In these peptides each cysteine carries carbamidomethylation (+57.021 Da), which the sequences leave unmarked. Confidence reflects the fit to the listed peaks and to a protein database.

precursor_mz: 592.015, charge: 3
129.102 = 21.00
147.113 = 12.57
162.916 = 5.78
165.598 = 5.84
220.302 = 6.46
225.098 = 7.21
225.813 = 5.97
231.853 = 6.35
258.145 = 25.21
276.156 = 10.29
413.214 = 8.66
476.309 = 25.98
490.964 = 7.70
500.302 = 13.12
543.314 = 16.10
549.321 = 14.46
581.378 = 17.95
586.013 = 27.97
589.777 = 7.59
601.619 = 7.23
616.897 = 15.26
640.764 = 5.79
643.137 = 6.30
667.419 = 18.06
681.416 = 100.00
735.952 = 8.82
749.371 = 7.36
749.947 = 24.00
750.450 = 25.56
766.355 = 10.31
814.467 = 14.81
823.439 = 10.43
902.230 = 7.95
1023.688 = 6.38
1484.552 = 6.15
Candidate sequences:
1. LIRLRAVEPLAEHEK: 90%
Molecular formula: C79H136N24O22 | Calculated monoisotopic mass: 1773.0261 Da | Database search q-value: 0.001 | Protein's organism: Trichoplusia ni | Precursor neutral mass: 1773.023 Da
Assigned peaks:
- 129.102: y(1)-H2O
- 147.113: y(1)
- 258.145: y(2)-H2O
- 276.156: y(2)
- 413.214: y(3)
- 476.309: b(8)²⁺
- 581.378: b(10)²⁺
- 586.013: precursor-H2O³⁺
- 616.897: b(11)²⁺
- 681.416: b(12)²⁺
- 749.947: b(13)²⁺
- 750.450: b(13)²⁺ isotope
- 814.467: b(14)²⁺
- 823.439: y(7)

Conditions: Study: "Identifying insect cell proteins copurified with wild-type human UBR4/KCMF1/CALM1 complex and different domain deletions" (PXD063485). Sample species: Trichoplusia ni. Conditions of this sample: strain: High Five cells; material: purified recombinant human UBR4/KCMF1/CALM1 complex with copurified insect proteins; extract: HisTrap affinity and size-exclusion purification. Protein cleavage by trypsin. Run on Orbitrap Exploris 480, fragmented with HCD.